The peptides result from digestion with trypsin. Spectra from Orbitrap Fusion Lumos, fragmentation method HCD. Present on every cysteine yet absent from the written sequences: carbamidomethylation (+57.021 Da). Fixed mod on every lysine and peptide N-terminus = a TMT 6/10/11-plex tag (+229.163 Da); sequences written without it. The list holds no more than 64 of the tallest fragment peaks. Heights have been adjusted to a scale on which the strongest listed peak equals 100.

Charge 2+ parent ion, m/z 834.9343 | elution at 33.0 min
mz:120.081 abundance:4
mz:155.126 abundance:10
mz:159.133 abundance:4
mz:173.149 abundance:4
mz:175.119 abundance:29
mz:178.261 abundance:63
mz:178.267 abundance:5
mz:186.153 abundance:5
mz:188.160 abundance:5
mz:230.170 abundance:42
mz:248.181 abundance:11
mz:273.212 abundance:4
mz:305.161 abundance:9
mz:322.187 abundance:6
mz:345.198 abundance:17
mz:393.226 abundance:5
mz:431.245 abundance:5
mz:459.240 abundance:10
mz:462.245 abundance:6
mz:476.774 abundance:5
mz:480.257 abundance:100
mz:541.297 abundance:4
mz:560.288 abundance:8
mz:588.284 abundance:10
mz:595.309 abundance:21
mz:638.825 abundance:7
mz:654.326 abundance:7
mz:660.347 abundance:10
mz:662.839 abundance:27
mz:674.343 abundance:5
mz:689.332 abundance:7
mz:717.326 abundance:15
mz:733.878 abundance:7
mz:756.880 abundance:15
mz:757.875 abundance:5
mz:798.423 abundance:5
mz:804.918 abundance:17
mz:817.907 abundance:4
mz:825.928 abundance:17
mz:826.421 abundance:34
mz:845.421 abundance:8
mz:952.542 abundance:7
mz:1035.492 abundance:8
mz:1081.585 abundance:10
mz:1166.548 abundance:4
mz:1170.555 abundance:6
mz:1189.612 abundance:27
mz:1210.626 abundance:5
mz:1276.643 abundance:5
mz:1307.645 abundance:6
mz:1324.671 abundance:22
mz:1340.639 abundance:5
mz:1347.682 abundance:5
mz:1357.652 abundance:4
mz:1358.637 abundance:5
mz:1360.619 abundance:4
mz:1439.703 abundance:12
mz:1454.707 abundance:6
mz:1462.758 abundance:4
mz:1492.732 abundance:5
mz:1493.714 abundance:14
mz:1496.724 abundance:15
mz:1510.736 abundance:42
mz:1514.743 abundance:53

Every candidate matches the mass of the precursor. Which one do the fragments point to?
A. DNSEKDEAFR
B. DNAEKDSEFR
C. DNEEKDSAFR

Choice C (DNEEKDSAFR). Count the b and y ions that match: 12 for A, 9 for B and 21 for C.

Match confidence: 99%
Peak identities: F immonium (120.08), y1+ (175.12), intact tag (230.17), y2-NH3+ (305.16), y2+ (322.19), b1+ (345.20), y3+ (393.23), a2+ (431.25), b2+ (459.24), y4-H2O+ (462.25), y6++ (476.77), y4+ (480.26), y7++ (541.30), a3+ (560.29), b3+ (588.28), b6++ (595.31), b7++ (638.83), y9-NH3++ (654.33), y9++ (662.84), b8++ (674.34), a4+ (689.33), b4+ (717.33), prec-H2O++ (825.93), prec-NH3++ (826.42), y6+ (952.54), y7+ (1081.59), b6+ (1189.61), y8+ (1210.63), b7+ (1276.64), y9-NH3+ (1307.65), y9+ (1324.67), b8+ (1347.68)